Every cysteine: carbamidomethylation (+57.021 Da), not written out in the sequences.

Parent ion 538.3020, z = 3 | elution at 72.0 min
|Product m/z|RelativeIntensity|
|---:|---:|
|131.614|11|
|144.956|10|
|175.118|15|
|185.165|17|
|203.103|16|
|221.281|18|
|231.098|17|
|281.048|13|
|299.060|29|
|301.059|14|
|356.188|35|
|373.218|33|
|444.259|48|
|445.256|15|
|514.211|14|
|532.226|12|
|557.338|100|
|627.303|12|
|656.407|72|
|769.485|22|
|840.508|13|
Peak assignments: y1 = 175.118; y3 = 373.218; y4 = 444.259; y5 = 557.338; y6 = 656.407; y7 = 769.485; b2 = 231.098; b5 = 532.226; y3-NH3 = 356.188; b5-H2O = 514.211; b6-H2O = 627.303; a2 = 203.103
Call: TEEATIQALVIAPTR
Certainty: 0.99
Error: +0.6 ppm; Matched intensity: 74%; Cleavages seen: 8 of 14; Organism: Streptococcus pneumoniae; Order not fixed by the main ion series: T1-E2, E3-T5, I6-A8, P13-T14

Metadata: Organisms in this study: Streptococcus pneumoniae TIGR4 and Streptococcus pneumoniae D39. Conditions of this sample: strain: TIGR4; genotype: wild type; material: cell lysate; extract: size-exclusion fractions 4-5, >10 kDa, SDS-PAGE band. Protease: trypsin. Recorded on Q Exactive HF.